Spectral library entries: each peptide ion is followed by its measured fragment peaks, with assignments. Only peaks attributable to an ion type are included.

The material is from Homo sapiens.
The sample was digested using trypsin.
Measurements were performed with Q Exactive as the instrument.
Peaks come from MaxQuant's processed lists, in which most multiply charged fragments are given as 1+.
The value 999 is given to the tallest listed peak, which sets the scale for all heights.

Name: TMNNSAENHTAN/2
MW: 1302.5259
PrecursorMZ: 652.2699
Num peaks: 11
159.074 63 internal SA
205.099 999 a2
229.093 103 internal NN
233.094 341 b2
252.107 105 internal NH
347.136 130 b3
442.200 135 y4
685.286 200 y6
756.323 122 y7
843.358 200 y8
1071.434 737 y10
Match confidence: confident, 99%